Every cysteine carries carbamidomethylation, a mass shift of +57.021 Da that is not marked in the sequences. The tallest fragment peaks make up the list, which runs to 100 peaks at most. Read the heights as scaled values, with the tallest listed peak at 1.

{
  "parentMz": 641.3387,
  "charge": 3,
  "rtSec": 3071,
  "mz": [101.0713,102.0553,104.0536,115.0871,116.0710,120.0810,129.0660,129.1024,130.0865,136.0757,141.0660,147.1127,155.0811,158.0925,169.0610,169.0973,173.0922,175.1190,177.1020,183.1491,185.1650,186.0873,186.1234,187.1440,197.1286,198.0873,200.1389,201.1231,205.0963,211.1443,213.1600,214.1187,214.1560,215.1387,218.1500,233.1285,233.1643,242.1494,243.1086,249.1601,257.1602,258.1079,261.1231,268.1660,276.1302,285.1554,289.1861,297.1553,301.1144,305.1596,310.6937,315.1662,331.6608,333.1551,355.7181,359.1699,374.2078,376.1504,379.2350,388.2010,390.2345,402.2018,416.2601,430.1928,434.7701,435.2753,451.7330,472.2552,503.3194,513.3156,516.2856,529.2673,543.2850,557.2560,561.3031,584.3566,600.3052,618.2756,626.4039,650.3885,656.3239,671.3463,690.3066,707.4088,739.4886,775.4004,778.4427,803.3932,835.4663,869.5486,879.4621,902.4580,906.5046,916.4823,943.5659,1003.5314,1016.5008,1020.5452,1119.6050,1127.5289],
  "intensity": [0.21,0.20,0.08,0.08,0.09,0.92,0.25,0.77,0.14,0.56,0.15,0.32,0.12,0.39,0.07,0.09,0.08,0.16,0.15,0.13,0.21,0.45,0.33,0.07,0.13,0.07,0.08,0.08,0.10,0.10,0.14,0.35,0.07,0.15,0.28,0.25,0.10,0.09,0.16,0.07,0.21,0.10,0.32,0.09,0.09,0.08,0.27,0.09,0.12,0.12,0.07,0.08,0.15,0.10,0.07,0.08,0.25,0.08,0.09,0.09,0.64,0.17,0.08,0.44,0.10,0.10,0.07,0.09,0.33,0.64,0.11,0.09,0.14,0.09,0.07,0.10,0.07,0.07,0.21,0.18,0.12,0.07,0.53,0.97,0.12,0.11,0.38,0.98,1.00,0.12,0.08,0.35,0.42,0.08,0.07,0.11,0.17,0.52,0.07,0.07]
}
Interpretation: GKEDPYLVNAGAGFITAAK
Estimated confidence: 99%
Other contenders: nothing close
PTMs: none; Bonds covered: 16 of 18; Neutral mass: 1920.994 Da
Fragment annotation:
147.1127 y(1)
218.1500 y(2)
289.1861 y(3)
390.2345 y(4)
503.3194 y(5)
650.3885 y(6)
707.4088 y(7)
778.4427 y(8)
835.4663 y(9)
906.5046 y(10)
1020.5452 y(11)
1119.6050 y(12)
186.1234 b(2)
315.1662 b(3)
430.1928 b(4)
690.3066 b(6)
803.3932 b(7)
402.2018 b(7) 2+
902.4580 b(8)
451.7330 b(8) 2+
1016.5008 b(9)
129.1024 y(1)-H2O
130.0865 y(1)-NH3
200.1389 y(2)-H2O
201.1231 y(2)-NH3
169.0973 b(2)-NH3
297.1553 b(3)-H2O
1127.5289 b(11)-NH3
775.4004 a(7)
101.0713 int(AG-CO)
129.0660 int(AG)
155.0811 int(TA-H2O)
158.0925 int(NA-CO)
173.0922 int(TA)
177.1020 int(GF-CO)
185.1650 int(LV-CO)
186.0873 int(NA)
187.1440 int(IT-CO)
197.1286 int(IT-H2O)
205.0963 int(GF)
213.1600 int(LV)
214.1187 int(VN)
215.1387 int(IT)
233.1285 int(PY-CO)
243.1086 int(NAG)
261.1231 int(PY)
285.1554 int(VNA)
333.1551 int(GAGF)
374.2078 int(PYL)
376.1504 int(DPY)
102.0553 E immonium
120.0810 F immonium
136.0757 Y immonium

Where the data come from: For digestion, trypsin was used. Peptides were fragmented with HCD and the spectra were recorded on Q Exactive HF.